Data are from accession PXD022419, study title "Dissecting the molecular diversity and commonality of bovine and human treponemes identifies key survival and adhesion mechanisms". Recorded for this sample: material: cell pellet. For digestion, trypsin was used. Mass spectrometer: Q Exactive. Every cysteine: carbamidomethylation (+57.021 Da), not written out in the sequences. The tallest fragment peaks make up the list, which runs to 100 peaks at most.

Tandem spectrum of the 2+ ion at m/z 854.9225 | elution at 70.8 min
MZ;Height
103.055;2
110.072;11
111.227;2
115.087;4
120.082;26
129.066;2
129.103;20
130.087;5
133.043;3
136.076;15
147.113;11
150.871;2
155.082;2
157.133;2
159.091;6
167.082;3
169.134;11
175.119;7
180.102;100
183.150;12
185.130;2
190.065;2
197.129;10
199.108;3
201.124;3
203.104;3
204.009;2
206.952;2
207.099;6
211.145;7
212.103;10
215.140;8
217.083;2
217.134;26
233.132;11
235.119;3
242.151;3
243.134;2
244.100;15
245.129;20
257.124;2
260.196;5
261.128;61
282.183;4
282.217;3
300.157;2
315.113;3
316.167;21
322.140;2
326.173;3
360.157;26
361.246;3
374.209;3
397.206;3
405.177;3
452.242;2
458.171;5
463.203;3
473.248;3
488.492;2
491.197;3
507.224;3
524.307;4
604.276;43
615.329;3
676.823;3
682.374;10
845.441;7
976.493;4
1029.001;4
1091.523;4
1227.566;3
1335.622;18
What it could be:
* IM[Oxidation]LPFDMYGTYTLK (firm, 99%)
Modifications: oxidation on M2 | Elemental formula: C80H121N15O22S2 | Calculated monoisotopic mass: 1707.8252 Da | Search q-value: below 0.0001 | Protein match: V-type ATP synthase alpha chain (atpA, A0A0B7GVM1) | Measured neutral mass: 1707.830 Da | Order taken from the database: I1-M2, P4-F5, G9-T10
Ion assignments: 120.082 [imm. F]; 129.103 [y1-H2O]; 130.087 [y1-NH3]; 136.076 [imm. Y]; 147.113 [y1]; 197.129 [b2-CH4SO]; 233.132 [a2]; 260.196 [y2]; 261.128 [b2]; 322.140 [int. YGT]; 360.157 [int. PFD]; 361.246 [y3]; 374.209 [b3]; 491.197 [int. PFDM]; 524.307 [y4]; 682.374 [y6]; 845.441 [y7]; 976.493 [y8]; 1091.523 [y9]; 1335.622 [y11]